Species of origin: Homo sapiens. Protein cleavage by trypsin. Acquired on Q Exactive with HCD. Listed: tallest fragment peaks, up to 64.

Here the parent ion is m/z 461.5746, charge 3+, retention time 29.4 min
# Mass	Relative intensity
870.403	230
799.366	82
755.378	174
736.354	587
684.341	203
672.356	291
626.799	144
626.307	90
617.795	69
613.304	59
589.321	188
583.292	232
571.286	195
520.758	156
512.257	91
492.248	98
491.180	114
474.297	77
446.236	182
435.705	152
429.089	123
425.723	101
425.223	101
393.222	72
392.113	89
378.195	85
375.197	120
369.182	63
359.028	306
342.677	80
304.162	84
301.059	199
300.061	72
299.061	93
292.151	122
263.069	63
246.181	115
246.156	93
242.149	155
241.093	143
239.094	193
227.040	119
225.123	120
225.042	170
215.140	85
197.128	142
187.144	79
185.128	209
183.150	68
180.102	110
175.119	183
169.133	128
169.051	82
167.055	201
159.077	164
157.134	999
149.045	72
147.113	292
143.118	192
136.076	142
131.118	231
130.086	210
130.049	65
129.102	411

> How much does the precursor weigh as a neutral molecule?
Applying (m/z − 1.00728) × 3 yields 1381.702 Da.

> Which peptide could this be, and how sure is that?
IQTGLDATHAERA
Assignment confidence: firm

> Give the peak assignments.
* 225.123 = b2-NH3
* 242.149 = b2
* 246.156 = y2
* 292.151 = y5^2+
* 342.677 = y6^2+
* 375.197 = y3
* 378.195 = y7^2+
* 435.705 = y8^2+
* 446.236 = y4
* 492.248 = y9^2+
* 520.758 = y10^2+
* 571.286 = y11^2+
* 583.292 = y5
* 626.307 = y12-H2O^2+
* 626.799 = y12-NH3^2+
* 684.341 = y6
* 755.378 = y7
* 870.403 = y8

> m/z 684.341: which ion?
The ion at m/z 684.341 is y6, corresponding to the last 6 residues (THAERA), charge 1+.

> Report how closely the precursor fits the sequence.
The calculated m/z is 461.5723, so the error is +5.0 ppm.